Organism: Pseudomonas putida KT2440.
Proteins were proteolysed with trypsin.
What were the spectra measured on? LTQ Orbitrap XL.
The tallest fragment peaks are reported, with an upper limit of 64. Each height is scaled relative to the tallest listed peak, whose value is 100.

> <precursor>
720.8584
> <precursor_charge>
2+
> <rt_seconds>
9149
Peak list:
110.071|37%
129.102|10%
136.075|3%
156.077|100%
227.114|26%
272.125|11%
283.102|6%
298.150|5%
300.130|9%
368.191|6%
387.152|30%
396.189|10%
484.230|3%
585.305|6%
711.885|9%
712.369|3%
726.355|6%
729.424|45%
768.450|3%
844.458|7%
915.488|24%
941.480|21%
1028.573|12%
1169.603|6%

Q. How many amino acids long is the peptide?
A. 13 residues in total.

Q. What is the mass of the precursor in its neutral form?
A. The expression (m/z − 1.00728) × 2 evaluates to 1439.702 Da.

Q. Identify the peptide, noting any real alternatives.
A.
* DGVDISKIEWAAH, probability 99%

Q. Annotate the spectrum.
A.
y1 156.077
y2 227.114
y3 298.150
y4 484.230
y6 726.355
y8 941.480
y10 1169.603
y10++ 585.305
b3 272.125
b4 387.152
immonium H 110.071
Apparently also in the isolation window: QGNLLADPSSIGLR (2+), giving b3 300.130, y7 729.424, y9 915.488, y10 1028.573